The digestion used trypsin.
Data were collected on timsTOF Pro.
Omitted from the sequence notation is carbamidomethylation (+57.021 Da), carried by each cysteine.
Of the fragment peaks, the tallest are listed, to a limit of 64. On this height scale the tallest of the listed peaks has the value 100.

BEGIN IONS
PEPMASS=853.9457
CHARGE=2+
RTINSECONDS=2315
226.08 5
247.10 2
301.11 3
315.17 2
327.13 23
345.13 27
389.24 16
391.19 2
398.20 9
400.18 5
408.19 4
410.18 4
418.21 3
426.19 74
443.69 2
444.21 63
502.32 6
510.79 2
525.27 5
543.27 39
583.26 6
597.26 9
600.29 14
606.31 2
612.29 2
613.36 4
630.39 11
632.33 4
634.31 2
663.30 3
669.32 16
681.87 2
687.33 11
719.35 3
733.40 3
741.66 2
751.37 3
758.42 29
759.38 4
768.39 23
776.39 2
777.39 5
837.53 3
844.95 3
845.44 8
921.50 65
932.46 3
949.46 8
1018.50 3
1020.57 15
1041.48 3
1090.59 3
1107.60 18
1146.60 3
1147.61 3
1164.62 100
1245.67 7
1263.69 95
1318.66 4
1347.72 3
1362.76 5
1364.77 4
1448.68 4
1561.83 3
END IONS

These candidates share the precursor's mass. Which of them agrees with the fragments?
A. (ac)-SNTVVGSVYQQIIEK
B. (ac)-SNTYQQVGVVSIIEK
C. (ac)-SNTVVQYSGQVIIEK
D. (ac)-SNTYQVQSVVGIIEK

A, which is (ac)-SNTVVGSVYQQIIEK. Match counts for b and y ions: 17 for A, 6 for B, 10 for C and 6 for D.

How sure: very strong
Peak labels: y3 = 389.24 | y4 = 502.32 | y5 = 630.39 | y7 = 921.50 | y8 = 1020.57 | y8^2 = 510.79 | y9 = 1107.60 | y10 = 1164.62 | y11 = 1263.69 | y12 = 1362.76 | b3 = 345.13 | b4 = 444.21 | b5 = 543.27 | b6 = 600.29 | b7 = 687.33 | b9 = 949.46 | b12 = 1318.66 | y5-17 = 613.36 | y10-18 = 1146.60 | y11-18 = 1245.67 | b2-18 = 226.08 | b3-18 = 327.13 | b4-18 = 426.19 | b5-18 = 525.27 | b6-17 = 583.26 | b7-18 = 669.32 | b8-18 = 768.39 | parent-18^2 = 844.95 | parent-17^2 = 845.44 | int(NTV) = 315.17 | int(VYQ) = 391.19 | y10-18 isotope = 1147.61